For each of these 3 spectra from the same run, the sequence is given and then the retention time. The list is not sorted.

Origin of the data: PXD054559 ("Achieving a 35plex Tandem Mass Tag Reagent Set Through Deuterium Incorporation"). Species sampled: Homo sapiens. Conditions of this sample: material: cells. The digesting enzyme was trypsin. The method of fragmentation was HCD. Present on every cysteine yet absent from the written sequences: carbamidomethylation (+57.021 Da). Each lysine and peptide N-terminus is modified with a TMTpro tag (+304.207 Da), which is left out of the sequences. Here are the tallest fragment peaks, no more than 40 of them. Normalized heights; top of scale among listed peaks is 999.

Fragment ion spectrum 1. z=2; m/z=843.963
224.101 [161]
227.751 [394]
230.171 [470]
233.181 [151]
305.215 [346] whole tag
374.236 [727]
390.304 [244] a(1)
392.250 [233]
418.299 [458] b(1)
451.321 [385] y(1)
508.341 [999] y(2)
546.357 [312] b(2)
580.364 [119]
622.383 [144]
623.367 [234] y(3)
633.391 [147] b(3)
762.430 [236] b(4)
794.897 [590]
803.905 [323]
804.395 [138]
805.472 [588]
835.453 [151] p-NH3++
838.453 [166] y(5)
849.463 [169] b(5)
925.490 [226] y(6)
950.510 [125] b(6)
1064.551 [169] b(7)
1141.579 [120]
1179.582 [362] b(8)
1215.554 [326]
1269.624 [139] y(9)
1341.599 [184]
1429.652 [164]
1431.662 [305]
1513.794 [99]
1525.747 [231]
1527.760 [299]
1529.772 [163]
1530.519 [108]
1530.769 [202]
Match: LQSESTNN(+0.98)GK, probability 99%
tR = 17.6 min

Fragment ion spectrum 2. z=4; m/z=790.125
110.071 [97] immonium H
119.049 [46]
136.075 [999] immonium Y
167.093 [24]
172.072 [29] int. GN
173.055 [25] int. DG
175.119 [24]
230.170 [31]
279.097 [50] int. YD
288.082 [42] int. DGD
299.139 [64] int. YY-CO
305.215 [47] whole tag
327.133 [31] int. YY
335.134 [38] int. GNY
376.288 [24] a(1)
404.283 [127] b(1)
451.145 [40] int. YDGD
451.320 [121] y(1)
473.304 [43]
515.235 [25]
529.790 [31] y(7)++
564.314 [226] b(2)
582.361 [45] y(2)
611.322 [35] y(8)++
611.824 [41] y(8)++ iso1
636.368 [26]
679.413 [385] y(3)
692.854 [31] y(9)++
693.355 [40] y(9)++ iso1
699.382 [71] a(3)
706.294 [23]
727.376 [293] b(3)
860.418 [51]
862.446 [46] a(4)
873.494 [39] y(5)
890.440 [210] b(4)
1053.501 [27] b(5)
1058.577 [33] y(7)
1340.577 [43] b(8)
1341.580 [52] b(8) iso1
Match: VCYYYDGDVGNYYYGQGHPMK, probability 99%
tR = 55.0 min

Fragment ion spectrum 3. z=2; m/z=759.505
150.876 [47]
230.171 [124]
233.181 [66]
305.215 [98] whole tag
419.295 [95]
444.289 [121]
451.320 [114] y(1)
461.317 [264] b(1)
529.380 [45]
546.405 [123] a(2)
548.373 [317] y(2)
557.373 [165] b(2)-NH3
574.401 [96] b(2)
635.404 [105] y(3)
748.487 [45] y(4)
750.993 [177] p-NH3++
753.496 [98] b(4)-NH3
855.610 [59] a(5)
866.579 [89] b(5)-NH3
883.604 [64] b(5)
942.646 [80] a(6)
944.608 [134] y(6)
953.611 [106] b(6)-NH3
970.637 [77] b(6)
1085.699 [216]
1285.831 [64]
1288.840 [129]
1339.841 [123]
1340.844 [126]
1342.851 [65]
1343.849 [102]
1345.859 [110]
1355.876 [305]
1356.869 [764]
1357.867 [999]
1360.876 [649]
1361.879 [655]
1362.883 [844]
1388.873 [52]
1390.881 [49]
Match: RIPVLSPK, probability 99%
tR = 42.4 min